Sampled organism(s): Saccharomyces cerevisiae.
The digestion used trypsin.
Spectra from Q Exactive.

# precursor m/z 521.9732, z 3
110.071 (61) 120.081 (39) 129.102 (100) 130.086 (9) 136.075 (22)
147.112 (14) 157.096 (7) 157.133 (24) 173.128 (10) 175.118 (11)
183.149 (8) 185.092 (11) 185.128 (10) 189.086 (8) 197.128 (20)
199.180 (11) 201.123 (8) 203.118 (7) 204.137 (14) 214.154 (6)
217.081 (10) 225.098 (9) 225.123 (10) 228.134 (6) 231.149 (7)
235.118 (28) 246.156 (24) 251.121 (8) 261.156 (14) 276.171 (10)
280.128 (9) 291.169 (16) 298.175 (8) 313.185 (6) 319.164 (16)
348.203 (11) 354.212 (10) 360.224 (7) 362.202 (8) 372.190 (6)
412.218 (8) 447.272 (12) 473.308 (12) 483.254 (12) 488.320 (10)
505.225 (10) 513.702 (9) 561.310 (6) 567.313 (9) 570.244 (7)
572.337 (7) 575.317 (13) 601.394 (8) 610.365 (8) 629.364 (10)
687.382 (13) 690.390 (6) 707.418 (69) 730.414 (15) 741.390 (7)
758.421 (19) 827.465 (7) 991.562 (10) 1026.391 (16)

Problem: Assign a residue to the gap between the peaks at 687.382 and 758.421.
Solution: The spacing of 71.039 matches alanine (A), whose residue mass is 71.037.

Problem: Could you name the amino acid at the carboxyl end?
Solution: It is lysine (K).

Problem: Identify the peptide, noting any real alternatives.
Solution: KFPSLNAVPHLVNK
Confidence in the match: 99%

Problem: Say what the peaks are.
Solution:
110.071	H immonium
120.081	F immonium
129.102	y1-H2O
130.086	y1-NH3
147.112	y1
261.156	y2
276.171	b2
298.175	int PSL
348.203	int PHL
354.212	y6++
360.224	y3
412.218	int PSLN
447.272	int VPHL
473.308	y4
483.254	int PSLNA
561.310	int PHLVN
610.365	y5
687.382	b6
690.390	y6-NH3
707.418	y6
741.390	b7-NH3
758.421	b7
991.562	y9